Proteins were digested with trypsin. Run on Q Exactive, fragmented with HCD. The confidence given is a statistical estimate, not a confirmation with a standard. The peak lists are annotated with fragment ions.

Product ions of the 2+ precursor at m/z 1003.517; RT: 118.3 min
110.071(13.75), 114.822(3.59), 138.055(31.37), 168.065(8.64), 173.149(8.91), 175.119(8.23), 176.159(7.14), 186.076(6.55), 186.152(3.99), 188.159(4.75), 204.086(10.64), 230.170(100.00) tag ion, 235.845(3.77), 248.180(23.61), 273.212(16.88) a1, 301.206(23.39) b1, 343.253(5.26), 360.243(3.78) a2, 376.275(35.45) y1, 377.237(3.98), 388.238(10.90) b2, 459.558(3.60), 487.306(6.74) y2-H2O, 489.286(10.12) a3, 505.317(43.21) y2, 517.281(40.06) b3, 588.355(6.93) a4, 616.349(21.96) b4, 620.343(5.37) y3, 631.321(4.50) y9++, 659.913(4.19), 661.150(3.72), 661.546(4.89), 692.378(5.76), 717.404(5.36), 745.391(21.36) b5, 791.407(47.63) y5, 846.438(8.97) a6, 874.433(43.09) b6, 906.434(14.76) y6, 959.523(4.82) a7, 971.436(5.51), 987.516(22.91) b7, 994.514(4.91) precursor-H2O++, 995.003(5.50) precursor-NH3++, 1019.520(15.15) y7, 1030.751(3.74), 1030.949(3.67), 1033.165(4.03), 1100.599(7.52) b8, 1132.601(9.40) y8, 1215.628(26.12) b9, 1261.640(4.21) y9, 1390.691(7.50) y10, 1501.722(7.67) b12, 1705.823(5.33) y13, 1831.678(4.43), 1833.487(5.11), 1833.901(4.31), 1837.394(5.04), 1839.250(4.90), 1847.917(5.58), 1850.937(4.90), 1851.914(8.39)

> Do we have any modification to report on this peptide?
Affirmative: a TMT 6/10/11-plex tag on the N-terminus and a TMT 6/10/11-plex tag on K14.

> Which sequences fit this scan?
(tmt)-ASEVEEILDGNDEK(tmt)
Assignment confidence: 99%

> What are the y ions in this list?
y1, y2, y3, y5, y6, y7, y8, y9, y10 and y13.

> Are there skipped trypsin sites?
There are none.

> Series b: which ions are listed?
b1, b2, b3, b4, b5, b6, b7, b8, b9 and b12.

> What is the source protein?
SWI/SNF-related matrix-associated actin-dependent regulator of chromatin subfamily B member 1 (Smarcb1, Q9Z0H3), residues 93 to 106.